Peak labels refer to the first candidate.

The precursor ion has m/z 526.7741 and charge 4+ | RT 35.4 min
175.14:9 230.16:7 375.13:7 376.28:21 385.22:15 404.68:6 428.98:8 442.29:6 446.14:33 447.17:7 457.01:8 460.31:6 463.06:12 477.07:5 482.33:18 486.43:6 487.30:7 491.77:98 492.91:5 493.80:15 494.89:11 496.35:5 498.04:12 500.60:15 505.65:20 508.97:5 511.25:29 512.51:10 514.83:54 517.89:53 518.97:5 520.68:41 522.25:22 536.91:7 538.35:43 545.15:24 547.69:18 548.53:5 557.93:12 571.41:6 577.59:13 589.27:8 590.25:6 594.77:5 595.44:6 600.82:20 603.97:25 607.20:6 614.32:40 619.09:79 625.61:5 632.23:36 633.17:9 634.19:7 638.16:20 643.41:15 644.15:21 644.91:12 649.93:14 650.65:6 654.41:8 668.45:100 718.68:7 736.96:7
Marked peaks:
y1 175.14
y3 375.13
y4 446.14
y5 545.15
y6 632.23
y7++ 385.22
y10+++ 463.06
b2 460.31
b3 589.27
b5++ 538.35
b6++ 603.97
b7++ 668.45
b8++ 736.96
b8+++ 491.77
b9+++ 520.68
b13+++ 644.15
p-H2O++++ 522.25
y4 13C 447.17
y6 13C 633.17
Best candidate: [TMT6plex]-TEEEK[TMT6plex]MEHSVAAER
Probability: 99%
Mods: a TMT 6/10/11-plex tag on the N-terminus and a TMT 6/10/11-plex tag on K5 | Monoisotopic mass: 2103.0672 Da | Precursor mass error: +0.0 ppm | Protein match: Acyl-coenzyme A thioesterase 11 (ACOT11, Q8WXI4) | Position in protein: 167-180 | Protein's organism: Homo sapiens | Neutral mass: 2103.067 Da | Residues the ladder does not order: T1-E2, A12-E13

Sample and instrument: The analysed material came from Homo sapiens. Sample details: run type: fraction series; material: hiPSC-derived pancreatic endocrine cells and adult pancreatic islets (mixed in TMT pool); extract: basic pH reversed-phase peptide fraction. The digestion used trypsin. These are CID spectra acquired on Orbitrap Fusion. Low-resolution MS/MS; allow 0.5 m/z on fragment masses.